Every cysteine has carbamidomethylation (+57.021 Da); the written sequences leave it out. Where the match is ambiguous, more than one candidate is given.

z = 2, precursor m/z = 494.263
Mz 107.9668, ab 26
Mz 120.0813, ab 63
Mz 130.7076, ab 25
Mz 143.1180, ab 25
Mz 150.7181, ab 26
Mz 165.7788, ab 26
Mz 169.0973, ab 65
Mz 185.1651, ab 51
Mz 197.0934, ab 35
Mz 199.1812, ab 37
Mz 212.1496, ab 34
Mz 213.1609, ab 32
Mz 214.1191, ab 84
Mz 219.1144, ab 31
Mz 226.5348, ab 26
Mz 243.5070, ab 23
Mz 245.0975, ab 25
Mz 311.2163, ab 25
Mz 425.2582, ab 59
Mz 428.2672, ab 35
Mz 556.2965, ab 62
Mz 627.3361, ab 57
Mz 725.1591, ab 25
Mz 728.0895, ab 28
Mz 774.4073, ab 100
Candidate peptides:
- VNFAMNVGK[Label:13C(6)15N(2)] (0.99)
PTMs: a heavy SILAC label on K9; Chemical formula: C37[13C]6H70N10[15N]2O12S; Matched intensity: 54%; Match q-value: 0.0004; Organism: Homo sapiens; Residues whose order the peaks leave open: V1-N2, G8-K9
Ions assigned: 120.0813 = imm. F | 197.0934 = b2-NH3 | 212.1496 = y2 | 214.1191 = b2 | 219.1144 = int FA | 311.2163 = y3 | 425.2582 = y4 | 556.2965 = y5 | 627.3361 = y6 | 774.4073 = y7

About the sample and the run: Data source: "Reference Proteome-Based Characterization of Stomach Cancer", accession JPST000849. Origin (species): Homo sapiens. Gastric cancer cell lysates mixed with a heavy SILAC-labelled reference proteome, digested, peptides fractionated, and fractions analysed by LC-MS/MS on a Q Exactive. Conditions of this sample: strain: MKN-45; material: cells; health: stomach cancer; fraction: fraction 7. enzyme=trypsin. Instrument: Q Exactive (fragmentation by HCD).